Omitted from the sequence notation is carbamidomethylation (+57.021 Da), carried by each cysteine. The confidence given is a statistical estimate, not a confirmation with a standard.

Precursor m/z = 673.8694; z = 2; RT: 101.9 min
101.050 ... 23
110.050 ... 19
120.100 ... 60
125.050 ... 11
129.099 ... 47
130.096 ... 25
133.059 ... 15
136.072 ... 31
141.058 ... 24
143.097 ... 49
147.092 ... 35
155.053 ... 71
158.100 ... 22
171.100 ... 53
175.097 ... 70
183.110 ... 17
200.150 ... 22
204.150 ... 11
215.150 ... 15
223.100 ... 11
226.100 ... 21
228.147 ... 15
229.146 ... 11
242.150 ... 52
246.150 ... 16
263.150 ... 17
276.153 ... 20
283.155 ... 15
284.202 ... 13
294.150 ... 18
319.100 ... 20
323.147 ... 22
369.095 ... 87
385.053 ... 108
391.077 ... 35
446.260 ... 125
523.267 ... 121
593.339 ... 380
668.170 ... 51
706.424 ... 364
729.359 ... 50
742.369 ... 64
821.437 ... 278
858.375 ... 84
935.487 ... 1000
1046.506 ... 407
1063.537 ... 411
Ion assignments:
246.150 → y2 +AR
593.339 → y5 +FSL
706.424 → y6 +L
821.437 → y7 +D
935.487 → y8 +N
1063.537 → y9 +Q
284.202 → b3 +LGL
1046.506 → y9-NH3
523.267 → y9-H2O++
242.150 → int LQ
Match: LGLQNDLFSLAR
Reliability: fairly confident, 90%
Modified residues: none; Elemental formula: C60H99N17O18; Precursor mass error: -8.3 ppm; Explained intensity: 69%; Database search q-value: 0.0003; Organism: Homo sapiens; Observed mass: 1345.724 Da; Stretches of unproven order: L1-L3, F8-L10, A11-R12

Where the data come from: organism=Homo sapiens. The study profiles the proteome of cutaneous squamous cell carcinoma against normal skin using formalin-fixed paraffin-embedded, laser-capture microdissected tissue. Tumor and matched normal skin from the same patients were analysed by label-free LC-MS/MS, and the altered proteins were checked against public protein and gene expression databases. Sample details: material: skin tissue, formalin-fixed paraffin-embedded, laser-capture microdissected; clinical group: cutaneous squamous cell carcinoma tumor. enzyme=trypsin. Which instrument? LTQ Orbitrap.